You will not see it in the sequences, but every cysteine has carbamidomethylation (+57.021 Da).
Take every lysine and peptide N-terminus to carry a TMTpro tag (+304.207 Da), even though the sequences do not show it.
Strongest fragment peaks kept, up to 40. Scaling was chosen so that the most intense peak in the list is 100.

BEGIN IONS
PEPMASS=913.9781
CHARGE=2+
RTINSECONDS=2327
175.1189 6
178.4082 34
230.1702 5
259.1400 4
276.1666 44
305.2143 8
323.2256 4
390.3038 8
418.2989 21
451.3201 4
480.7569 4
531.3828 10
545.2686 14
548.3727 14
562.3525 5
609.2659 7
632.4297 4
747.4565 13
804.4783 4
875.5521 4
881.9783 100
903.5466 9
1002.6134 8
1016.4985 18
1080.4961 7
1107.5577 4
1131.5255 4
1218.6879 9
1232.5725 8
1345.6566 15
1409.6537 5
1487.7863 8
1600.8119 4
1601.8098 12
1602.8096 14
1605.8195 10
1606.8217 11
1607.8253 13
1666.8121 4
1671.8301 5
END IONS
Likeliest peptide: ILTDGVVTDM(+15.99)ADTR (99%)
PTMs: oxidation on M10
Formula: C70[13C]7H132N18[15N]2O28S
Explained intensity: 70%
Bond coverage: 10 of 13
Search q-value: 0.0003
Interpreted peaks:
175.12	y1
259.14	y2-NH3
276.17	y2
305.21	cleaved tag
390.30	a1
418.30	b1
531.38	b2
545.27	y5-CH4SO
609.27	y5
632.43	b3
747.46	b4
804.48	b5
875.55	a6
881.98	prec-CH4SO^2
903.55	b6
1002.61	b7
1016.50	y10-CH4SO
1080.50	y10
1131.53	y11-CH4SO
1218.69	b9
1232.57	y12-CH4SO
1345.66	y13-CH4SO
1409.65	y13
1487.79	b12-CH4SO

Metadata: Taxon: Homo sapiens. Sample details: strain: HCT116; material: cell lysate; extract: soluble fraction after 48-58 °C heat gradient; multiplexed treatments: water control, O-acetyl-ADP-ribose, ADP-ribose, nicotinamide, NAD, AMP (1 mM each). Proteolysis: trypsin. The fragmentation method was HCD, and the measurements were made on Orbitrap Fusion Lumos.